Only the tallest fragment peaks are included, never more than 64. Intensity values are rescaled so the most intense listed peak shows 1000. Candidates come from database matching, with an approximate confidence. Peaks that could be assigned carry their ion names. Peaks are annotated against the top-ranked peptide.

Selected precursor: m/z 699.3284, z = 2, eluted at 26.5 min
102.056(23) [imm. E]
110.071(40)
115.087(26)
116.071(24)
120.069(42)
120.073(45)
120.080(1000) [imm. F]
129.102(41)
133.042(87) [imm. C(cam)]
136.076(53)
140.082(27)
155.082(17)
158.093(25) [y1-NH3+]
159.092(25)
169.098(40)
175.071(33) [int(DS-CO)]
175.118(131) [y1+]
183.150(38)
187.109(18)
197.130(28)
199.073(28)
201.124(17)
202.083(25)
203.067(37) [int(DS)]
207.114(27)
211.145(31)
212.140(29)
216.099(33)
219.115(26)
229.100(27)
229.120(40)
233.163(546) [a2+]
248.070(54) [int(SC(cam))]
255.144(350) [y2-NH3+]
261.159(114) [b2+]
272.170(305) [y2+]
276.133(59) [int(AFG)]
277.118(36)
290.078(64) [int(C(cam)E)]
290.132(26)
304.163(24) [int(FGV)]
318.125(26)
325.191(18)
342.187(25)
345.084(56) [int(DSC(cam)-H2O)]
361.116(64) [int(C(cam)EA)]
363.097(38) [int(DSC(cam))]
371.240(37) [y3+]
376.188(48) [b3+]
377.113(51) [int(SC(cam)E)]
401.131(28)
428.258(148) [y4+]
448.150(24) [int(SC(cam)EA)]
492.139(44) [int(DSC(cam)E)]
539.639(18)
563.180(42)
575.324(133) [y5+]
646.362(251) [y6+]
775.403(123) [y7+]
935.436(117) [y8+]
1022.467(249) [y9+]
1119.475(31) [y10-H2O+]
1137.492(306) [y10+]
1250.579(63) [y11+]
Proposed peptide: FLDSC(cam)EAFGVPR, very strong, 99%
Molecular formula: C62H92N16O19S
Share of listed intensity explained: 83%
Bonds covered: 11 of 11
Protein: Calponin (CLF_102832, H2KPZ5)
Measured neutral mass: 1396.642 Da
Residues the ladder does not order: none

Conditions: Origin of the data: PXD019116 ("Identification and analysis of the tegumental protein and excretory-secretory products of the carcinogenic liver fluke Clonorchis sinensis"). Species in the dataset: Rattus norvegicus and Clonorchis sinensis. Sample conditions: time: adult stage. Digestion of the proteins employed trypsin. The data come from LTQ Orbitrap Elite.